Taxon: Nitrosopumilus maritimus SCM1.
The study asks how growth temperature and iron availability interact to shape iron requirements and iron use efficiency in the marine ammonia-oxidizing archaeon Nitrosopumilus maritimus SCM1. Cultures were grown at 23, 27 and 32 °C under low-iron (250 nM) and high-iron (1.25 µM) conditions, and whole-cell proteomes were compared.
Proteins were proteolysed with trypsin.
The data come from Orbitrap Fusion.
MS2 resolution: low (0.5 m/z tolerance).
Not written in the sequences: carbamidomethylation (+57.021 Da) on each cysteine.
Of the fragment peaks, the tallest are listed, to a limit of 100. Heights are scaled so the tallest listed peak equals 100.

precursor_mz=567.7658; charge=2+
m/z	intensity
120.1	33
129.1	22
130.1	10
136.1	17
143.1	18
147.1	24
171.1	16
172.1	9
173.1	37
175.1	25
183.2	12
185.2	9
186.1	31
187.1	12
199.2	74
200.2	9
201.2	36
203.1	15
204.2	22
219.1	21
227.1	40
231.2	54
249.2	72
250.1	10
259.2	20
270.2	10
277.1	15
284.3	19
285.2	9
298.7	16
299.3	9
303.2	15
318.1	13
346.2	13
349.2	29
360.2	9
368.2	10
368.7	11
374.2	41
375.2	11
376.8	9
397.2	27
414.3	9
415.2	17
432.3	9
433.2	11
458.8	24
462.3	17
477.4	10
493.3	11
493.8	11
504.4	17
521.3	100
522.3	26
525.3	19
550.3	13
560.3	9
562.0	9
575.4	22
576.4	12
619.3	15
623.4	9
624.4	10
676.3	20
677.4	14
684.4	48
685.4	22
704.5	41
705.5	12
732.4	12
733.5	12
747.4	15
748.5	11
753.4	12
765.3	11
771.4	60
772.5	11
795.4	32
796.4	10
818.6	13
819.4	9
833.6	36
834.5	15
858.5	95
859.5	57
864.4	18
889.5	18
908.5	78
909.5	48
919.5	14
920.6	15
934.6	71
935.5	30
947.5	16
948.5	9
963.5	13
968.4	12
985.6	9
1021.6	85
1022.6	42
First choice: EFSSYFAQR (0.99)
Error: +2.5 ppm
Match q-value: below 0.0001
Protein: Histidine kinase (Nmar_1247, A9A1G4)
Protein positions: 223-231
Peak identities: 120.1 -> imm F | 136.1 -> imm Y | 175.1 -> y1 | 249.2 -> a2 | 259.2 -> b2-H2O | 277.1 -> b2 | 303.2 -> y2 | 346.2 -> b3-H2O | 374.2 -> y3 | 375.2 -> y3+i | 433.2 -> b4-H2O | 521.3 -> y4 | 522.3 -> y4+i | 684.4 -> y5 | 685.4 -> y5+i | 753.4 -> y6-H2O | 771.4 -> y6 | 772.5 -> y6+i | 858.5 -> y7 | 859.5 -> y7+i